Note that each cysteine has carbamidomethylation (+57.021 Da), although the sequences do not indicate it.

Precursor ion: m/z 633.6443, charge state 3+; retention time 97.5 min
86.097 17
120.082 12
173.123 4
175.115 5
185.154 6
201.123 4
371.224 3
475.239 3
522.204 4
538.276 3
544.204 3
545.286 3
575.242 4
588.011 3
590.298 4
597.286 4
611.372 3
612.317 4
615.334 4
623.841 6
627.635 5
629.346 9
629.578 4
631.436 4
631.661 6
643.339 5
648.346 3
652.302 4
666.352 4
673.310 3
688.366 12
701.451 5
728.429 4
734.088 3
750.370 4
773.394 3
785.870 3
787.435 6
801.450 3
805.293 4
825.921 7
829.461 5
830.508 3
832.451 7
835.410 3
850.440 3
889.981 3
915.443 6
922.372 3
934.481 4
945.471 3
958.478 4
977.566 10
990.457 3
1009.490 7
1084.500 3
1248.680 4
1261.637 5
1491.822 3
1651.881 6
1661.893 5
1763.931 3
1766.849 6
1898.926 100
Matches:
* M[Oxidation]TCIEGDVFEALKELK: 0.90
Modifications: oxidation on M1
Chemical formula: C82H135N19O28S2
Calculated mass: 1897.9165 Da
Share of listed intensity explained: 43%
Bonds covered: 5 of 15
Stretches of unproven order: M1-T2, C3-I4, G6-V8, F9-E10, A11-K16
Peak identities:
* 701.451 = y6
* 977.566 = y8
* 1248.680 = y11
* 825.921 = y14^2
* 522.204 = b4
* 922.372 = b8
* 371.224 = y3-H2O
* 627.635 = prec-H2O^3
* 1898.926 = prec
* 86.097 = imm(L/I)
* 120.082 = imm(F)

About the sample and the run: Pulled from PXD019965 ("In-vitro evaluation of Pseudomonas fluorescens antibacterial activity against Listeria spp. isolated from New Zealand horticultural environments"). Sample: Pseudomonas fluorescens. Digestion: trypsin. Source instrument: TripleTOF 6600.